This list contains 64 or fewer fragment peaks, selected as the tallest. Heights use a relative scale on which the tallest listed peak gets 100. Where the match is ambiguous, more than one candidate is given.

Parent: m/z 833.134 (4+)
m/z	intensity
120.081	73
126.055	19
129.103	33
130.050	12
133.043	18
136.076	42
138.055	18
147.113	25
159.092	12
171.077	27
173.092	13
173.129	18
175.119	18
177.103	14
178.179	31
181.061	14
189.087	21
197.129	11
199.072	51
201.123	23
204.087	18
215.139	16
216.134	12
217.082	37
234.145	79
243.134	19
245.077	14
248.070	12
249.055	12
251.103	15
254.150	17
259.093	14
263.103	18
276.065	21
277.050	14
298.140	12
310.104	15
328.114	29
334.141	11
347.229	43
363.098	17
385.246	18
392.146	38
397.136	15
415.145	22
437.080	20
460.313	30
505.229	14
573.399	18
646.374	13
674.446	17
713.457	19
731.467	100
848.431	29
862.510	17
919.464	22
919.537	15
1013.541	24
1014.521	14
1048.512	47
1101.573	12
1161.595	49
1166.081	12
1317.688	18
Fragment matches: 147.113 -> y1; 234.145 -> y2; 347.229 -> y3; 460.313 -> y4; 573.399 -> y5; 674.446 -> y6; 731.467 -> y7; 862.510 -> y8; 919.537 -> y9; 217.082 -> b2; 129.103 -> y1-H2O; 216.134 -> y2-H2O; 713.457 -> y7-H2O; 1317.688 -> y15-H2O; 1101.573 -> y23-H2O 2+; 1166.081 -> y24-H2O 2+; 199.072 -> b2-H2O; 328.114 -> b3-H2O; 415.145 -> b4-H2O; 189.087 -> a2; 173.129 -> int. SL-CO; 197.129 -> int. LT-H2O; 201.123 -> int. SL; 215.139 -> int. LT; 243.134 -> int. LQ(deam); 248.070 -> int. SC(cam); 276.065 -> int. C(cam)D; 334.141 -> int. Q(deam)GF; 363.098 -> int. SC(cam)D; 385.246 -> int. GTLL; 120.081 -> immonium F; 133.043 -> immonium C(cam)
Candidates, best first:
1. ESESC(cam)DC(cam)LQ(deam)GFQ(deam)LTHSLGGGTGSGMGTLLISK, 35%
2. ESESC(cam)DC(cam)LQ(deam)GFQLTHSLGGGTGSGMGTLLISK at M+1, 25%
3. ESESC(cam)DC(cam)LQGFQ(deam)LTHSLGGGTGSGMGTLLISK at M+1, 20%
The extra dalton could be deamidation or an isotope peak.
Observed mass: 3328.507 Da

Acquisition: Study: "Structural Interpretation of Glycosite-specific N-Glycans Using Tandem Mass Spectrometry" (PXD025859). Sample details: organism: Mus musculus; material: brain; treatment: sialidase. The sample was digested using trypsin. MS/MS on Orbitrap Fusion Lumos, fragmentation by HCD.